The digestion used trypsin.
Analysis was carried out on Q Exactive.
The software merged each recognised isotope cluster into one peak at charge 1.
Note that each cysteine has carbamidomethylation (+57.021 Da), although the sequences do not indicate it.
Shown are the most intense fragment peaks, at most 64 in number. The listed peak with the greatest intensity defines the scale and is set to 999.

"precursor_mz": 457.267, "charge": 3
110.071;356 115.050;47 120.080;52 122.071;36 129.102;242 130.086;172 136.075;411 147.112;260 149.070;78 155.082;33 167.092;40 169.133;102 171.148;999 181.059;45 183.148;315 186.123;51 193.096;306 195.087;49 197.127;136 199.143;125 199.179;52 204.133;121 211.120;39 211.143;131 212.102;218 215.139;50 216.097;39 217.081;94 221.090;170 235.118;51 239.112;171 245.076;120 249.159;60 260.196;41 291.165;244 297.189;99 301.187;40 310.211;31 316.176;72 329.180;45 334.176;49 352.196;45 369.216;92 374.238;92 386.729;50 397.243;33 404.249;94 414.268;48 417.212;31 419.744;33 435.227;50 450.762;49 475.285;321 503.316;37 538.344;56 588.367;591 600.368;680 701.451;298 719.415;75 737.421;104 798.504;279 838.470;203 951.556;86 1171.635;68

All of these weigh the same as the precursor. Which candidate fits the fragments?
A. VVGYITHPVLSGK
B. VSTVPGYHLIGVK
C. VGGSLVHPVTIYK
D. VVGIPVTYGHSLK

(A)

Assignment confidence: 0.99
Assignments: {"immonium H": 110.071, "y1-18": 129.102, "y1-17": 130.086, "immonium Y": 136.075, "y1": 147.112, "int(PV-28)": 169.133, "a2": 171.148, "y2-18": 186.123, "int(GY-28)": 193.096, "int(PV)": 197.127, "b2": 199.143, "y2": 204.133, "int(IT)": 215.139, "int(GY)": 221.090, "int(HP)": 235.118, "int(TH)": 239.112, "y3": 291.165, "int(PVL)": 310.211, "int(GYI)": 334.176, "int(ITH)": 352.196, "y7(2+)": 369.216, "int(PVLS)": 397.243, "y4": 404.249, "y8(2+)": 419.744, "y5": 503.316, "y6": 600.368, "y7-18": 719.415, "y7": 737.421, "y8": 838.470, "y9": 951.556, "y11": 1171.635}